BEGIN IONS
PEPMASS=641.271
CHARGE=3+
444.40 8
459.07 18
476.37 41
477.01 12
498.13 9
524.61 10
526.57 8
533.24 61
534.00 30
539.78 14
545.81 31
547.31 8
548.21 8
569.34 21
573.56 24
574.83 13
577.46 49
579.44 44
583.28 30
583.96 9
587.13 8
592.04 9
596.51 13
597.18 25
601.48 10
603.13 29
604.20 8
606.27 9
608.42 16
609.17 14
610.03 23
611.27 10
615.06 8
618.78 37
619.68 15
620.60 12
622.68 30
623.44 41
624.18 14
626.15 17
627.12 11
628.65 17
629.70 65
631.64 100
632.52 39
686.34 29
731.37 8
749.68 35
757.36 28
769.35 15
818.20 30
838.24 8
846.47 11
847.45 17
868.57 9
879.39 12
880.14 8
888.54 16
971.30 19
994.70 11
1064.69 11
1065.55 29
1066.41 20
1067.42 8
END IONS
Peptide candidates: {"DATHNDDSDGHAGFSFTK": "secure"}
Modified residues: none
Matched intensity: 29%
Cleavages seen: 8 of 17
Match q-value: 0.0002
Residues the ladder does not order: D1-A2, N5-D7, S8-D9, G10-H11, G13-T17
Marked peaks: y6 at 686.34 | y7 at 757.36 | y9 2+ at 476.37 | y11 2+ at 577.46 | y14 2+ at 749.68 | y15 3+ at 545.81 | y16 2+ at 868.57 | y16 3+ at 579.44 | b7 at 769.35 | b9 at 971.30 | b11 2+ at 583.28 | b12 2+ at 618.78 | b17 2+ at 888.54 | b8-H2O or b16 2+ at 838.24

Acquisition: Species listed for the study: Bathymodiolus thermophilus and Bathymodiolus azoricus. Experimental condition: material: gill tissue. The proteins had been digested by trypsin. Low-resolution MS/MS; allow 0.5 m/z on fragment masses.